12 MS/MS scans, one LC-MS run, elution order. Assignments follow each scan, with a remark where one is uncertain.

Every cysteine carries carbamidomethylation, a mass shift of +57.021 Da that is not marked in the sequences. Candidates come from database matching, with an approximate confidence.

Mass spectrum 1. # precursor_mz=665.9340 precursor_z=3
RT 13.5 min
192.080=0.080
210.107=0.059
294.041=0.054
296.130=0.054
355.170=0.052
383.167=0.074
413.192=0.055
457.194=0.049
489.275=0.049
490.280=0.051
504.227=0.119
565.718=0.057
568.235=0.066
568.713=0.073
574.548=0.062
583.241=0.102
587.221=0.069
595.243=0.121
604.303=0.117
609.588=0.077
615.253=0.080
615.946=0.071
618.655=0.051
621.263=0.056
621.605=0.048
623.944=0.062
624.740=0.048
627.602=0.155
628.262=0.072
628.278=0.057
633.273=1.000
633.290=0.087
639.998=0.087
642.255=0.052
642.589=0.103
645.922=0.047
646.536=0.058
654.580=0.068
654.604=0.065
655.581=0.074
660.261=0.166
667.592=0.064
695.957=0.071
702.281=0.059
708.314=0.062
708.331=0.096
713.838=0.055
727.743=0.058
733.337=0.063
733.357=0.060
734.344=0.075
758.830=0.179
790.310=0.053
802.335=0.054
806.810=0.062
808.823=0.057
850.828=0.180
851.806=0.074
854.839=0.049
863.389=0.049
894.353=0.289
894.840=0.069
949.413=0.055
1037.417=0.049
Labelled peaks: 296.130 b3; 355.170 a4; 383.167 b4; 489.275 y4; 583.241 b12-98^2+; 587.221 y10^2+; 595.243 b6; 604.303 y5; 633.273 parent-98^3+; 642.255 y17^3+; 642.589 y17^3+ isotope; 660.261 parent-17^3+; 708.331 b7; 733.357 y6; 850.828 y15^2+; 894.353 y16^2+; 949.413 y8
Best hit: AHSSPDLDS[+79.9663]GSEEDGKER, 90%; or AHSSPDLDSGS[+79.9663]EEDGKER, 10%
Too few site-determining ions to place the modification firmly.
PTMs: phosphorylation on S9
Theoretical neutral mass: 1994.7855 Da

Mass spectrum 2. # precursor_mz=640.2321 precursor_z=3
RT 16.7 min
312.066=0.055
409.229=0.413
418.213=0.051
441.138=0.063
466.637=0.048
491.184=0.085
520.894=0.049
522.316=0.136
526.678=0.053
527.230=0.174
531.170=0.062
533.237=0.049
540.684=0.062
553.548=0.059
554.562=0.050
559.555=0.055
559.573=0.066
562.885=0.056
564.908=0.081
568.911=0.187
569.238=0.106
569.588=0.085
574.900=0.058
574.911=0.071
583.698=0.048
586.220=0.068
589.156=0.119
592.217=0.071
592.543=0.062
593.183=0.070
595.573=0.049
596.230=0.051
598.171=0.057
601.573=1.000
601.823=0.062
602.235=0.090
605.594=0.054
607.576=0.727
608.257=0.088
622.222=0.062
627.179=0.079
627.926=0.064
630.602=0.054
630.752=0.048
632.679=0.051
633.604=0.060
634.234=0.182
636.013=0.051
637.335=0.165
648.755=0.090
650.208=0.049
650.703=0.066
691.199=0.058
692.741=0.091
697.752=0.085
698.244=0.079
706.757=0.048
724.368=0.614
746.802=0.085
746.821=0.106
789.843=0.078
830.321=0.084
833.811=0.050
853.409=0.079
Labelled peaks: 409.229 y3; 418.213 y7-18^2+; 441.138 b9-98^2+; 522.316 y4; 589.156 b11-18^2+; 592.217 y15^3+; 598.171 b11^2+; 607.576 parent-98^3+; 632.679 b12-18^2+; 634.234 parent-18^3+; 637.335 y5; 650.208 b13-98^2+; 706.757 b14-98^2+; 724.368 y6; 746.821 y13^2+; 853.409 y7
Best hit: GSS[+79.9663]DGRGS[+79.9663]DSESDLPHR, 30%; or GS[+79.9663]SDGRGS[+79.9663]DSESDLPHR, 30%; or GSS[+79.9663]DGRGSDS[+79.9663]ESDLPHR, 10%; or GS[+79.9663]SDGRGSDS[+79.9663]ESDLPHR, 10%
Too few site-determining ions to place the modification firmly.

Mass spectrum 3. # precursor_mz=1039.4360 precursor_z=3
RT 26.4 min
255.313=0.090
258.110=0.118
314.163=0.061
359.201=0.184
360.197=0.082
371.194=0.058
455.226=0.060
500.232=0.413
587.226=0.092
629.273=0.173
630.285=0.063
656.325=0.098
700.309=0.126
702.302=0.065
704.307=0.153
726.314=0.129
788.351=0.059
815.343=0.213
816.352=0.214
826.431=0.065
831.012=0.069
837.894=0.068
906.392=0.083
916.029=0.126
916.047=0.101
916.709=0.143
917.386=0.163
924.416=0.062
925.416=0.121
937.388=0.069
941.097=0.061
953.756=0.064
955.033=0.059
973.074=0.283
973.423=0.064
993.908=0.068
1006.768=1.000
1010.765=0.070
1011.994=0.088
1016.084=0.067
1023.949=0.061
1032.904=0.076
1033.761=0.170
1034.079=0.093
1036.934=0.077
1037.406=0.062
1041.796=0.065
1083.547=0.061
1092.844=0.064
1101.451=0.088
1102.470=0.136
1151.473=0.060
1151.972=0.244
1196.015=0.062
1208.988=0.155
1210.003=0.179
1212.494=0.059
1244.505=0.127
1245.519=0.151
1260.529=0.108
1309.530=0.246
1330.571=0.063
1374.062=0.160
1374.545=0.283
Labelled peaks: 258.110 b3; 359.201 y3; 371.194 b4; 500.232 b5; 629.273 b6; 700.309 b7; 704.307 y12^2+; 726.314 y6; 815.343 b8; 816.352 y14^2+; 826.431 y8-98; 906.392 y8-18; 924.416 y8; 1006.768 parent-98^3+; 1032.904 b20^2+; 1033.761 parent-17^3+; 1036.934 y18^2+; 1083.547 y10-98; 1151.473 y21^2+; 1208.988 y22^2+; 1244.505 y23^2+
Best hit: AEGLEEADTGASGCHSHPEEQPTSIS[+79.9663]PSR, 85%; or AEGLEEADTGASGCHSHPEEQPTS[+79.9663]ISPSR, 10%
Too few site-determining ions to place the modification firmly.
PTMs: phosphorylation on S26
Theoretical neutral mass: 3115.2826 Da

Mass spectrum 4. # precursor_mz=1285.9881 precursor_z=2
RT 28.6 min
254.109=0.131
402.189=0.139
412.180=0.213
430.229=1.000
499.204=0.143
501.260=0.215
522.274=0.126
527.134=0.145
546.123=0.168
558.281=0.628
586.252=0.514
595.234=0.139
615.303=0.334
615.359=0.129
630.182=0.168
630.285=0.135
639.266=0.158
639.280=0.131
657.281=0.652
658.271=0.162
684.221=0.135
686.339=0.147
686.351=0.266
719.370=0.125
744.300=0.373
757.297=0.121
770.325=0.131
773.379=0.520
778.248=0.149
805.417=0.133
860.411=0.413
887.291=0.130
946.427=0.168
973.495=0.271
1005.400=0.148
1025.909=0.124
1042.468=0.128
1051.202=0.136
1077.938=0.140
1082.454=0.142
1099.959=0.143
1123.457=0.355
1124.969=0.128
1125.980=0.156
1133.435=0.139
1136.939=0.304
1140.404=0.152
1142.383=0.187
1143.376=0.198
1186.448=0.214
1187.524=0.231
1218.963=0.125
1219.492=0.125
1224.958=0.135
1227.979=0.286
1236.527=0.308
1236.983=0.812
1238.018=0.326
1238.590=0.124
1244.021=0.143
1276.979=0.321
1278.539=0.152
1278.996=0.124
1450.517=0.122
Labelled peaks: 412.180 b5-98; 430.229 y4; 501.260 y5; 558.281 y6; 586.252 b7-98; 615.303 y7; 657.281 b8-98; 684.221 b7; 686.351 y8; 773.379 y9; 860.411 y10; 973.495 y11; 1123.457 y24^2+; 1142.383 b12-98; 1276.979 parent-18^2+
Best hit: T[+79.9663]GSPSSSASACS[+79.9663]PGGM[+15.9949]LSSAGGAPEGK, 45%; or TGS[+79.9663]PSSSASACS[+79.9663]PGGM[+15.9949]LSSAGGAPEGK, 25%; or TGSPSSS[+79.9663]ASACS[+79.9663]PGGM[+15.9949]LSSAGGAPEGK, 5%; or TGSPS[+79.9663]SSASACS[+79.9663]PGGM[+15.9949]LSSAGGAPEGK, 5%
Too few site-determining ions to place the modification firmly.

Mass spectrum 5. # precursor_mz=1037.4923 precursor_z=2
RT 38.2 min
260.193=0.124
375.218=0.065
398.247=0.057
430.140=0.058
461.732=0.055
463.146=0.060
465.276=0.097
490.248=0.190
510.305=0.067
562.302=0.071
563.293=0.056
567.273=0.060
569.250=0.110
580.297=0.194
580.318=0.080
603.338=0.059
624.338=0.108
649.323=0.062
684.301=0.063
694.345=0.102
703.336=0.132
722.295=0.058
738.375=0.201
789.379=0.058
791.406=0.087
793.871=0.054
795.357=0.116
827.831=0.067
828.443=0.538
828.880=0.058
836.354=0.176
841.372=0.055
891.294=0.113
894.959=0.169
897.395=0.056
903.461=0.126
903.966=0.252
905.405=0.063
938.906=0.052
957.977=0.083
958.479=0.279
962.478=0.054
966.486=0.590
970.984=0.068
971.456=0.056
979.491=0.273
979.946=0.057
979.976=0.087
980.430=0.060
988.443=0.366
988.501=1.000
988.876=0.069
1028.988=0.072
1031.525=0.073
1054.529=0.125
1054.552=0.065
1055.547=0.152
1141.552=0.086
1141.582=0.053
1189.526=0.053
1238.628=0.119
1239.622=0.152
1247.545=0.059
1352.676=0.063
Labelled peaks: 260.193 y2; 375.218 y3; 461.732 b9-98^2+; 490.248 y4; 603.338 y5; 624.338 b6-98; 738.375 b7-98; 789.379 y14-18^2+; 828.443 y7; 836.354 b7; 841.372 b15-18^2+; 894.959 y16-17^2+; 903.461 y16^2+; 903.966 y16^2+ isotope; 988.501 parent-98^2+; 1028.988 parent-17^2+; 1054.552 y9; 1141.582 y10; 1238.628 y11; 1239.622 y11 isotope; 1352.676 y12
Best hit: TS[+79.9663]PLKDNPSPEPQLDDIK, 60%; or T[+79.9663]SPLKDNPSPEPQLDDIK, 35%
Too few site-determining ions to place the modification firmly.

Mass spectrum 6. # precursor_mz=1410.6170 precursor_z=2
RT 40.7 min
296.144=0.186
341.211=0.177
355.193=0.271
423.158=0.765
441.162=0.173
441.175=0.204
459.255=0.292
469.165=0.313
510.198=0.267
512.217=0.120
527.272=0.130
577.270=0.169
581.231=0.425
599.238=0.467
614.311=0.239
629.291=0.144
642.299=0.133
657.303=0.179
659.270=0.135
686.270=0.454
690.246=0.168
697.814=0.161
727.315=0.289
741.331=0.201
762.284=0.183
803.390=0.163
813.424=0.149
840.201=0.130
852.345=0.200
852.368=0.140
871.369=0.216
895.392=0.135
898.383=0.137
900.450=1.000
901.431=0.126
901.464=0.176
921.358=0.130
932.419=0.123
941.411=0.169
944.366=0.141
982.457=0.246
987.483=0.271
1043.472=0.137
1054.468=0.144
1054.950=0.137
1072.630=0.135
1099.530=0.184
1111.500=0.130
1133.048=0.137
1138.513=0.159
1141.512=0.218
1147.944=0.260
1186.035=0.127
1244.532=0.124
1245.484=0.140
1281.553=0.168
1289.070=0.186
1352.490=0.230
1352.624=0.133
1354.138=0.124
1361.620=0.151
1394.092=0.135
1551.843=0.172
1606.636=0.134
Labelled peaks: 355.193 y3-17; 423.158 b4-18; 441.175 b4; 459.255 y4; 510.198 b5-18; 581.231 b6-18; 599.238 b6; 686.270 b7; 697.814 b15-98^2+; 803.390 y7; 852.345 b9-18; 900.450 y8; 941.411 b10; 987.483 y9; 1054.468 b11; 1111.500 y21^2+; 1138.513 y22-17^2+; 1141.512 b12; 1289.070 b25^2+; 1361.620 parent-98^2+; 1606.636 b16
Best hit: SHSESASPSALSSS[+79.9663]PNNLSPTGWSQPK, 50%; or SHSESASPSALSS[+79.9663]SPNNLSPTGWSQPK, 45%
Too few site-determining ions to place the modification firmly.

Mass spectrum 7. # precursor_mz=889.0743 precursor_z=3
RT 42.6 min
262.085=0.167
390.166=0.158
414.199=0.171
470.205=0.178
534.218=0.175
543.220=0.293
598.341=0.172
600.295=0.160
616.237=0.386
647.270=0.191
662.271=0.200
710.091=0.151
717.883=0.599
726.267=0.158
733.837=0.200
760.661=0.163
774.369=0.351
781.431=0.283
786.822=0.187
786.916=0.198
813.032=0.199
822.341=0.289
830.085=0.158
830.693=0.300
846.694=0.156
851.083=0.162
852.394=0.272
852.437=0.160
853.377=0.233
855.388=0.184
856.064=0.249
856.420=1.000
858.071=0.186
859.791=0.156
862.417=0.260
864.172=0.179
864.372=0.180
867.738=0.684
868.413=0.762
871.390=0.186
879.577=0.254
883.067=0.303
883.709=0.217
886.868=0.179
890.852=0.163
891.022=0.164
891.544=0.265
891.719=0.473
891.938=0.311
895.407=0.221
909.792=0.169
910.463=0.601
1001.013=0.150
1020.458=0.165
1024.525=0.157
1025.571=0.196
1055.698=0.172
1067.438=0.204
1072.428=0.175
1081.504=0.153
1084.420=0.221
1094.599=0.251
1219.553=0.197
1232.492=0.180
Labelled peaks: 390.166 internal LEM[+15.9949]; 616.237 b10^2+; 717.883 y14^2+; 781.431 y7; 856.420 parent-98^3+; 883.067 parent-18^3+; 910.463 y8; 1084.420 b9; 1094.599 y10
Best hit: RQES[+79.9663]SSSLEM[+15.9949]PSGVALEEGAHVLR, 15%; or RQESSS[+79.9663]SLEM[+15.9949]PSGVALEEGAHVLR, 15%; or RQESS[+79.9663]SSLEM[+15.9949]PSGVALEEGAHVLR, 15%; or RQESSSS[+79.9663]LEM[+15.9949]PSGVALEEGAHVLR, 10%
Too few site-determining ions to place the modification firmly.

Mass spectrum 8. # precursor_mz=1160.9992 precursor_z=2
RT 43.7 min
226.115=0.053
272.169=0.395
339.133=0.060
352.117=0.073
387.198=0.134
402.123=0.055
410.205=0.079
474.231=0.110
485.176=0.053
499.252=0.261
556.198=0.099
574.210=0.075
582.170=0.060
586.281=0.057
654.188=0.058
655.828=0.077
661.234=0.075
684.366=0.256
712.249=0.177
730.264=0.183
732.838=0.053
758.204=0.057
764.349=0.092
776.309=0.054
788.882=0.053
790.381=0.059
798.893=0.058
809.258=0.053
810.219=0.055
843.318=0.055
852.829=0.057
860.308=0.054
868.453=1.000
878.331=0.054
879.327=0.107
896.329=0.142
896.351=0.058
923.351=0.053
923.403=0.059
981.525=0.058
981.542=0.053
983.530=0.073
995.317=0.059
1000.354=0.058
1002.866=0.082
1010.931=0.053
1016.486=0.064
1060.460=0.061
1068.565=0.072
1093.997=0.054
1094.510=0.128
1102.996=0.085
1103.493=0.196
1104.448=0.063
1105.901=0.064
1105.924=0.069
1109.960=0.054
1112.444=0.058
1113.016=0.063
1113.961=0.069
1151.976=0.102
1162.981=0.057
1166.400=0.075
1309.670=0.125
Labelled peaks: 272.169 y2; 387.198 y3; 474.231 y4; 556.198 b7-18; 574.210 b7; 661.234 b8; 684.366 y6; 730.264 b9-98; 810.219 b9-18; 868.453 y8; 923.403 y18-17^2+; 981.542 y9; 1010.931 y20^2+; 1068.565 y10; 1151.976 parent-18^2+; 1166.400 b13; 1309.670 y13
Best hit: ADGGTGDSS[+79.9663]PSPGSSLPSPLSDPR, 75%; or ADGGTGDSSPS[+79.9663]PGSSLPSPLSDPR, 20%; or ADGGTGDS[+79.9663]SPSPGSSLPSPLSDPR, 5%
Too few site-determining ions to place the modification firmly.

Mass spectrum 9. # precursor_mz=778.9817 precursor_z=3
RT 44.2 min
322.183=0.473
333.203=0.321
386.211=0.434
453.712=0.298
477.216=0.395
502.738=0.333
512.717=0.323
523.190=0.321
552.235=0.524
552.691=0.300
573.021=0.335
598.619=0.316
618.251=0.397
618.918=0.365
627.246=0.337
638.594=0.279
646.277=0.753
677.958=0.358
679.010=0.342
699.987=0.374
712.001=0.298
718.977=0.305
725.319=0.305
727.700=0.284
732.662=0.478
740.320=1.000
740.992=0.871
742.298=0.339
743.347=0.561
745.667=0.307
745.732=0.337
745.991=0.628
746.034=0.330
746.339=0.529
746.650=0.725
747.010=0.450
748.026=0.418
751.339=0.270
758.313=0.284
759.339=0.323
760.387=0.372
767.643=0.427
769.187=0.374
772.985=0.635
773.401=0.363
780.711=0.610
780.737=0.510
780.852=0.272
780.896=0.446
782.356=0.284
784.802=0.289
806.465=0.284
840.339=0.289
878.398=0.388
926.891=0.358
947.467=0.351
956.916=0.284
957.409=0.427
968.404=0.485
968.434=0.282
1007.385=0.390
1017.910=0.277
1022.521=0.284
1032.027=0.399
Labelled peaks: 322.183 y2; 552.235 y9^2+; 746.339 y13^2+; 758.313 b14-98^2+; 772.985 parent-18^3+; 926.891 y16^2+; 968.404 y17-98^2+; 1007.385 b18^2+
Best hit: LSTT[+79.9663]PS[+79.9663]PTSSLHEDGVEDFR, 40%; or LS[+79.9663]TTPS[+79.9663]PTSSLHEDGVEDFR, 5%; or LSTT[+79.9663]PSPTS[+79.9663]SLHEDGVEDFR, 5%; or LSTT[+79.9663]PSPTSS[+79.9663]LHEDGVEDFR, 5%
Too few site-determining ions to place the modification firmly.

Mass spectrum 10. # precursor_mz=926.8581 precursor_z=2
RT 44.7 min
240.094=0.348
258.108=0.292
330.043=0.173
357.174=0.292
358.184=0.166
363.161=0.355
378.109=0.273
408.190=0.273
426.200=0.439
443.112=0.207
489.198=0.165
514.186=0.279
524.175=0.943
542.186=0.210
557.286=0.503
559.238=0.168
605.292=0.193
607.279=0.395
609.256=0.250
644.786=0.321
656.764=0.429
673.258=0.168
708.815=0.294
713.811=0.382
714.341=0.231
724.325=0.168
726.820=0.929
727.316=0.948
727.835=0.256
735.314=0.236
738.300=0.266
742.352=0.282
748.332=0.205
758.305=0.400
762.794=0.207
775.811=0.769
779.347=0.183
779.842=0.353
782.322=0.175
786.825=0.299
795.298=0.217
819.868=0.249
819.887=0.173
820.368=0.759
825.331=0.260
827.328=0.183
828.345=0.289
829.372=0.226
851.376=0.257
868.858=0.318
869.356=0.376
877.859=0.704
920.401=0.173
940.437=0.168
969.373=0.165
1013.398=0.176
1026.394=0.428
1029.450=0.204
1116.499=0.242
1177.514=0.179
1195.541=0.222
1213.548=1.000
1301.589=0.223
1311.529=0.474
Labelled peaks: 357.174 b4-98; 524.175 b5-18; 542.186 b5; 605.292 y6-98; 607.279 y12-98^2+; 742.352 y7-98; 827.328 b8; 828.345 y16-98^2+; 877.859 parent-98^2+; 969.373 y8; 1026.394 y9; 1116.499 y11-98; 1213.548 y12-98; 1311.529 y12
Best hit: VSS[+79.9663]TSPSTGEHELS[+79.9663]AGF, 45%; or VS[+79.9663]STSPSTGEHELS[+79.9663]AGF, 35%; or VSSTS[+79.9663]PSTGEHELS[+79.9663]AGF, 20%
Too few site-determining ions to place the modification firmly.

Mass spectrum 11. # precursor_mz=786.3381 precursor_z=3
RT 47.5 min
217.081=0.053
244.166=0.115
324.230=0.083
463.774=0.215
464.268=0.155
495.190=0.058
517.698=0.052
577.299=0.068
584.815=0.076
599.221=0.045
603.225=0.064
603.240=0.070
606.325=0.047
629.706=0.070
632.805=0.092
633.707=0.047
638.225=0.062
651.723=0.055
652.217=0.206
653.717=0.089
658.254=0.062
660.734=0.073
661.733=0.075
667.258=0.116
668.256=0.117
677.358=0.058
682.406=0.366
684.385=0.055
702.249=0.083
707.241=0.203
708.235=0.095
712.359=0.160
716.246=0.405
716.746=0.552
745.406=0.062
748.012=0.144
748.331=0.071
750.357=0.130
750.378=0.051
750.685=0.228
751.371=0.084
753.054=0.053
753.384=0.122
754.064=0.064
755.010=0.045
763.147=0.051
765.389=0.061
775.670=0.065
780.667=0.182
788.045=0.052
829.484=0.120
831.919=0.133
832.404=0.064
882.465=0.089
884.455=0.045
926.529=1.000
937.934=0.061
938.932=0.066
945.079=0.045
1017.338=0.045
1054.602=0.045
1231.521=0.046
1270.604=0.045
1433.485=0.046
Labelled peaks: 217.081 b2; 244.166 y2; 463.774 y8^2+; 517.698 b9-98^2+; 584.815 y10^2+; 603.225 b11-98^2+; 652.217 b11^2+; 667.258 b12-98^2+; 682.406 y6; 707.241 b12-18^2+; 716.246 b12^2+; 716.746 b12^2+ isotope; 780.667 parent-17^3+; 829.484 y7; 926.529 y8; 937.934 y16^2+; 1017.338 b8; 1054.602 y9
Best hit: SES[+79.9663]VDKCMDGNQPFPVLEPK, 70%; or S[+79.9663]ESVDKCMDGNQPFPVLEPK, 30%
Too few site-determining ions to place the modification firmly.

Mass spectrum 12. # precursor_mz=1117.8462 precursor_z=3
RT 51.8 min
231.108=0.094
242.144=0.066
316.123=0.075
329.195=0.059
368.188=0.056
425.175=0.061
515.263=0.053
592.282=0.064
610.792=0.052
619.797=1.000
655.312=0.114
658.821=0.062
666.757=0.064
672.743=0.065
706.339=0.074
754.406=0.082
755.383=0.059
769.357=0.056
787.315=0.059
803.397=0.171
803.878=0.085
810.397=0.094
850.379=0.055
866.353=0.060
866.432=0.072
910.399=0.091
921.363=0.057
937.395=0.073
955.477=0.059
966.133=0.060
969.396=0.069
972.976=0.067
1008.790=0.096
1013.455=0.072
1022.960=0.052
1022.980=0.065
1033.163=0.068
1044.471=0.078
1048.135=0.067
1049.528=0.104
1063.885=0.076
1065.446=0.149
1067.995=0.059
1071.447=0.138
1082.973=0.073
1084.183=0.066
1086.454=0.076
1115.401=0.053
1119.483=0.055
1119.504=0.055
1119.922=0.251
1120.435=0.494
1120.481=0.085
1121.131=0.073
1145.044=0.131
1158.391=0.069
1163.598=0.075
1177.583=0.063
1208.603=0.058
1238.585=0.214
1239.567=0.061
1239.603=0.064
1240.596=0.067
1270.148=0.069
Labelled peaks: 329.195 y3; 610.792 y12-18^2+; 619.797 y12^2+; 655.312 y13^2+; 706.339 y6; 754.406 y16-98^2+; 803.397 y16^2+; 850.379 y8; 866.353 b8; 937.395 b9; 1044.471 y10; 1065.446 b10; 1238.585 y12
Best hit: TVCGS[+79.9663]PLAAQPSPSAELPQAAPPPPGSPS[+79.9663]LPGR, 50%; or TVCGS[+79.9663]PLAAQPSPSAELPQAAPPPPGS[+79.9663]PSLPGR, 20%; or T[+79.9663]VCGSPLAAQPSPSAELPQAAPPPPGSPS[+79.9663]LPGR, 15%; or T[+79.9663]VCGSPLAAQPSPSAELPQAAPPPPGS[+79.9663]PSLPGR, 5%
Too few site-determining ions to place the modification firmly.

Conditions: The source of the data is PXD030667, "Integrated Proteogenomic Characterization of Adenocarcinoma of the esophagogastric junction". Species sampled: Homo sapiens. Enzyme: trypsin. Instrument | autoflex.